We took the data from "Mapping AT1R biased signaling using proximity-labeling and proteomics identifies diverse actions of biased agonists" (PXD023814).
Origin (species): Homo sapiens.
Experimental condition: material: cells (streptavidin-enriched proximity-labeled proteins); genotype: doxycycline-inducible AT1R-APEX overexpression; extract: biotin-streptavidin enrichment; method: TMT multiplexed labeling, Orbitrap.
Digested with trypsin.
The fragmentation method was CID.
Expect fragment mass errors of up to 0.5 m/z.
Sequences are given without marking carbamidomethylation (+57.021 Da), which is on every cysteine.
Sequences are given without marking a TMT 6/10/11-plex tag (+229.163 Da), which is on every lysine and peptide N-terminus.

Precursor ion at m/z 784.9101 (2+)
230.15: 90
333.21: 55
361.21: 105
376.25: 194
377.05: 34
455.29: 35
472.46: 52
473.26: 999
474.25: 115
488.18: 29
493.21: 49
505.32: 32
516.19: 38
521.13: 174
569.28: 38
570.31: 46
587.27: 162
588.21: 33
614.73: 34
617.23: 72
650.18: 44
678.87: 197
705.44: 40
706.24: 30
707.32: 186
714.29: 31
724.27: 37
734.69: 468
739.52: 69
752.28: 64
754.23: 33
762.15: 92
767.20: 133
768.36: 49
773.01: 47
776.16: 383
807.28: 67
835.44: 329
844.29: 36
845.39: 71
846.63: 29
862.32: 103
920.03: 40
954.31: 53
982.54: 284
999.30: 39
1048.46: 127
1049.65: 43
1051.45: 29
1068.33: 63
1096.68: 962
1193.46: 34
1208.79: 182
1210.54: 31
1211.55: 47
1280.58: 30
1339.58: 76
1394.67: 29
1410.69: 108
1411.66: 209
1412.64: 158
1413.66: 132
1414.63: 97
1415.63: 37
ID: MCWQFNPK
Match probability: 99%
Modified residues: only the fixed ones
Monoisotopic mass: 1567.8045 Da
Error: +0.7 ppm
Backbone bonds with an ion: 7 of 7
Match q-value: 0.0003
Organism: Homo sapiens
Observed mass: 1567.806 Da
Stretches of unproven order: none
Peak assignments: 376.25 = y1, 473.26 = y2, 587.27 = y3, 734.69 = y4, 862.32 = y5, 1048.46 = y6, 1208.79 = y7, 361.21 = b1, 521.13 = b2, 707.32 = b3, 835.44 = b4, 982.54 = b5, 1096.68 = b6, 1193.46 = b7, 455.29 = y2-H2O, 569.28 = y3-H2O, 570.31 = y3-NH3, 845.39 = y5-NH3, 333.21 = a1, 493.21 = a2, 776.16 = parent-H2O++, 474.25 = y2 M+1, 588.21 = y3 M+1, 1049.65 = y6 M+1